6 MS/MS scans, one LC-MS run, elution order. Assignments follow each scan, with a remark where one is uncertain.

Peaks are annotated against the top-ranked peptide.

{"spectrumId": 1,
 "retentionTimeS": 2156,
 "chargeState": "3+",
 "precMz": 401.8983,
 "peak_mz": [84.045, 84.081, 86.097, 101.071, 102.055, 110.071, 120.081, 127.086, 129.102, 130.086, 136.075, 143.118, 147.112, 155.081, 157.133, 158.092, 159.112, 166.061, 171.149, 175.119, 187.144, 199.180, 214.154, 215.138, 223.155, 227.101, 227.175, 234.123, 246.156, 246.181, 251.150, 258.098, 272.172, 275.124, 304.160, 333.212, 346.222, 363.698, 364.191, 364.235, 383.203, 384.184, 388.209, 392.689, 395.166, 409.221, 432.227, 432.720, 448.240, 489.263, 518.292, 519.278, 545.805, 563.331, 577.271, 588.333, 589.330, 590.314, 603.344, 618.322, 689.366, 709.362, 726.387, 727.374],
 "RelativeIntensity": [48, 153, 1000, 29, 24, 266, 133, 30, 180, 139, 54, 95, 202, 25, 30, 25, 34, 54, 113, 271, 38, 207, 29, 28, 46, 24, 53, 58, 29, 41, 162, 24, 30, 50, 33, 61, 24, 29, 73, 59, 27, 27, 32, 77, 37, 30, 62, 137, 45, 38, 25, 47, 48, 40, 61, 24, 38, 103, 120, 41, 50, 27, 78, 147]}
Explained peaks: immonium K-NH3 84.081; immonium L/I 86.097; immonium H 110.071; y1-H2O 129.102; y1-NH3 130.086; y1 147.112; a2 199.180; LH-CO internal 223.155; b2 227.175; y2 246.181; LH internal 251.150; HH internal 275.124; y3 333.212; y7²⁺ 364.191; LLH internal 364.235; LHH internal 388.209; HAAN(deam) internal 395.166; y8²⁺ 432.720; y4 448.240; y9²⁺ 489.263; y5 519.278; y10²⁺ 545.805; y6 590.314; y7-H2O 709.362; y7 727.374
Rank 1: ILLHHAAN(deam)SVK
Probability: 99%
PTMs: deamidation on N8
Calculated mass: 1202.6772 Da
Backbone bonds with an ion: 10 of 10
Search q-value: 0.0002
Source protein: Succinate-semialdehyde dehydrogenase, mitochondrial (Aldh5a1, Q8BWF0)
Species: Mus musculus
Neutral mass: 1202.673 Da

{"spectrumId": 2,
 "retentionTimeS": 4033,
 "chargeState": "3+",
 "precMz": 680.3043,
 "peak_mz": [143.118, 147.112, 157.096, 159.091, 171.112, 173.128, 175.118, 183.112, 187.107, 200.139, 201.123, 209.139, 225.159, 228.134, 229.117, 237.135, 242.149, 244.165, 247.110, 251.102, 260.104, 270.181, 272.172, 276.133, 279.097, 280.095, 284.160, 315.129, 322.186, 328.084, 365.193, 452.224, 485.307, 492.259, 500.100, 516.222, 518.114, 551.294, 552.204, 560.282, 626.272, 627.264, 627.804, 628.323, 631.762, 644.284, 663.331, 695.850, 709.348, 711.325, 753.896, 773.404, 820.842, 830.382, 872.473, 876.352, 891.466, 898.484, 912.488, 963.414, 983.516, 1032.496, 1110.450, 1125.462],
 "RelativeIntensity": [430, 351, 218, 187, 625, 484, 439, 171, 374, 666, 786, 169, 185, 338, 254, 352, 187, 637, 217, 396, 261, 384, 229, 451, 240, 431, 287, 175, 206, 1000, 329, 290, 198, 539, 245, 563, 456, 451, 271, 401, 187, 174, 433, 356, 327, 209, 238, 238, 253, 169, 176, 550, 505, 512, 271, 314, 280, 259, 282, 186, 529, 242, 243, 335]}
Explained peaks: a2 143.118; b2 171.112; b3 270.181; y2 280.095; VQH internal 365.193; SVQH internal 452.224; y4 516.222; PSHDD internal 552.204; y5-H2O 626.272; y5 644.284; y14²⁺ 820.842; y7 830.382; y15-H2O²⁺ 876.352; y17²⁺ 963.414; b10 1110.450
Rank 1: LGVEPSHDDC(cam)VSVQHVC(cam)T
Probability: 99%
PTMs: carbamidomethylation on C10 and carbamidomethylation on C17
Calculated mass: 2037.8884 Da
Backbone bonds with an ion: 9 of 17
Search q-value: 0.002
Source protein: Hexokinase-1 (Hk1, P17710)
Species: Mus musculus
Neutral mass: 2037.891 Da
Termini: one end was not made by the enzyme

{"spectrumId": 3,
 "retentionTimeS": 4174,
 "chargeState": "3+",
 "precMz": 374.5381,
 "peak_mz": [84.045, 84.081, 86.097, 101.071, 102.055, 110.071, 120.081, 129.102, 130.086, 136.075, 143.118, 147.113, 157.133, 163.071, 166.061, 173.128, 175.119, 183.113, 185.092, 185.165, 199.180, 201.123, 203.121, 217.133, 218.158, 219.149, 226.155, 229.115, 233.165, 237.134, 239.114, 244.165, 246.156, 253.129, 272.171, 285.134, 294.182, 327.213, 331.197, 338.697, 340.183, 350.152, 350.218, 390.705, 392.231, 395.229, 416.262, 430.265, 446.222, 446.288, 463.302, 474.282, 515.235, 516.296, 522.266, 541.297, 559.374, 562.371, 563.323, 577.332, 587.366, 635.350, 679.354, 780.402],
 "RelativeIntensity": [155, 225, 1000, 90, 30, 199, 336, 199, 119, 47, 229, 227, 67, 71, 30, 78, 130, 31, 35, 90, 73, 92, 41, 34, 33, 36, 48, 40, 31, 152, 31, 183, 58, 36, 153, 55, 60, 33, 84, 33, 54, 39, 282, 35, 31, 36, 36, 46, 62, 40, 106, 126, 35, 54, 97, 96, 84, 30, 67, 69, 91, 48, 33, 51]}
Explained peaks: immonium E-H2O 84.045; immonium K-NH3 84.081; immonium L/I 86.097; immonium E 102.055; immonium H 110.071; immonium F 120.081; y1-H2O 129.102; y1-NH3 130.086; y1 147.113; a2 185.165; y2 294.182; y5²⁺ 340.183; y6²⁺ 390.705; y3 395.229; y7-H2O²⁺ 446.222; y5 679.354; y6 780.402
Rank 1: IVETHFTFK
Probability: 75%
Neutral mass: 1120.592 Da

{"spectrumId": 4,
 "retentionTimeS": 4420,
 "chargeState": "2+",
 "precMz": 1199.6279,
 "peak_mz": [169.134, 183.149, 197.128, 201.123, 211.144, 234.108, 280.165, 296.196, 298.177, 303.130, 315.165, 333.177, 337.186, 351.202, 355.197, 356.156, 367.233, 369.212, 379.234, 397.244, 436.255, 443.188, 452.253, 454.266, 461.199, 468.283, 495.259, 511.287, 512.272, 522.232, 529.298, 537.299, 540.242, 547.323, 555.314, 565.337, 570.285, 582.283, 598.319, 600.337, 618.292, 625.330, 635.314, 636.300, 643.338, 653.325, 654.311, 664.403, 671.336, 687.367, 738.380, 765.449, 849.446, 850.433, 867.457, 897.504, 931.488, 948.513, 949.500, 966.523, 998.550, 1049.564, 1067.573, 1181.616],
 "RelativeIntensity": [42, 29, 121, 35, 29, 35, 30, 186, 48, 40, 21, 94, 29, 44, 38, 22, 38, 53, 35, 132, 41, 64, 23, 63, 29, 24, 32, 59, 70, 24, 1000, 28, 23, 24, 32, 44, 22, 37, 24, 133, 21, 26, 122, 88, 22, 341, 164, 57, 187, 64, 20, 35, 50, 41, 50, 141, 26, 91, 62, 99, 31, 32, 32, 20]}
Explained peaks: none
Rank 1: unassigned
Neutral mass: 2397.241 Da

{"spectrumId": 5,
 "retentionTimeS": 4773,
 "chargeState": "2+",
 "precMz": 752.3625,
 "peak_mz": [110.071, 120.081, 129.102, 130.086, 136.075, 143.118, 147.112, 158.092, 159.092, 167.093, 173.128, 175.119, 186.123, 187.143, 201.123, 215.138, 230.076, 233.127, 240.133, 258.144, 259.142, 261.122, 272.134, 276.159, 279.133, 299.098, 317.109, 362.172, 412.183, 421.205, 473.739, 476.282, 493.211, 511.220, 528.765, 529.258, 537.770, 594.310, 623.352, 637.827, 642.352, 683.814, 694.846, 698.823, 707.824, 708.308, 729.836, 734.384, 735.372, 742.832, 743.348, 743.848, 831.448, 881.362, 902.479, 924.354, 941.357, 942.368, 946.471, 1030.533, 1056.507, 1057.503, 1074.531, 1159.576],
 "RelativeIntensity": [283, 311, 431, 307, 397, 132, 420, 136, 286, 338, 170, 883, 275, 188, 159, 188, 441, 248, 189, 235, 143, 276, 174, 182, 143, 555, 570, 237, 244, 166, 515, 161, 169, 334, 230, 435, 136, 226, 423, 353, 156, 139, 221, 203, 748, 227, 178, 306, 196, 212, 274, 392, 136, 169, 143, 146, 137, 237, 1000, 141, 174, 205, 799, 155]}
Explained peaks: immonium H 110.071; immonium F 120.081; y1-NH3 158.092; SI-CO internal 173.128; y1 175.119; LT-CO internal 187.143; SI internal 201.123; LT internal 215.138; b2 230.076; y2-NH3 259.142; b3-H2O 299.098; b3 317.109; b4-H2O 412.183; y7²⁺ 473.739; y4 476.282; y8-H2O²⁺ 528.765; y8-NH3²⁺ 529.258; y8²⁺ 537.770; y9²⁺ 594.310; y5 623.352; y10²⁺ 637.827; y11²⁺ 694.846; y6-H2O 734.384; y6-NH3 735.372; precursor-H2O²⁺ 743.348; precursor-NH3²⁺ 743.848; y7 946.471; y8-NH3 1057.503; y8 1074.531
Rank 1: DNSIQH(cam)EFSLTR
Probability: 70%
Neutral mass: 1502.710 Da

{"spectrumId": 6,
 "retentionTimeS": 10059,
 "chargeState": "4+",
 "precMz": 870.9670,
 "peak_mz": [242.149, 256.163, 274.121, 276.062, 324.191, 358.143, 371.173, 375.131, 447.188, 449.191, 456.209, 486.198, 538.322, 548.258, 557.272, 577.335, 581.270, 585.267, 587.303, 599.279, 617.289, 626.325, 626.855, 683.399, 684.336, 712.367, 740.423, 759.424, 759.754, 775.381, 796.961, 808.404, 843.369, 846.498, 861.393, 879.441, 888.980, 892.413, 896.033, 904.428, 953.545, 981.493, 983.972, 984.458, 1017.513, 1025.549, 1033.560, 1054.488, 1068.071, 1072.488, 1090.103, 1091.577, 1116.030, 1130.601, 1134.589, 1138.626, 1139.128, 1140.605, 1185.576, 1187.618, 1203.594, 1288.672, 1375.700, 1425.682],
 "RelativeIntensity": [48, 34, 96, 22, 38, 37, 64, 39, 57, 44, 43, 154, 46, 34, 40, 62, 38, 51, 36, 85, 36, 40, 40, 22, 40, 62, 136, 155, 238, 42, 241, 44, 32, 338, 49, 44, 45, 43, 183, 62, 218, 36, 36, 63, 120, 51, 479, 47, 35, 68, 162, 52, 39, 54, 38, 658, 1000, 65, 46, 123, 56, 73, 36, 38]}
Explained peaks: LAG internal 242.149; LC(cam) internal 274.121; C(cam)D internal 276.062; PLC(cam) internal 371.173; C(cam)DV internal 375.131; PLC(cam)D internal 486.198; PLC(cam)DV internal 585.267; b5-H2O 599.279; b5 617.289; y11²⁺ 626.855; y12²⁺ 683.399; PLC(cam)DVV internal 684.336; b6-H2O 712.367; y13²⁺ 740.423; y20³⁺ 759.424; y20³⁺ iso1 759.754; y14²⁺ 796.961; y15²⁺ 846.498; y16²⁺ 896.033; y17²⁺ 953.545; y18²⁺ 1033.560; b10-H2O 1072.488; y19²⁺ 1090.103; y20²⁺ 1138.626; y20²⁺ iso1 1139.128; b11-H2O 1185.576; b11 1203.594
Rank 1: ITWSELSESGLPLC(cam)DVVINLAGENILNPLRR as its M+2 isotope
Probability: 90%
PTMs: carbamidomethylation on C14
Calculated mass: 3477.8290 Da
Backbone bonds with an ion: 11 of 30
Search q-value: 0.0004
Source protein: Epimerase family protein SDR39U1 (Sdr39u1, Q5M8N4)
Species: Mus musculus
Neutral mass: 3479.839 Da (M+2 peak)

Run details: Origin (species): Mus musculus. Experimental condition: genotype: wild type. The protein sample was treated with trypsin for digestion. Acquisition: HCD on Q Exactive Plus.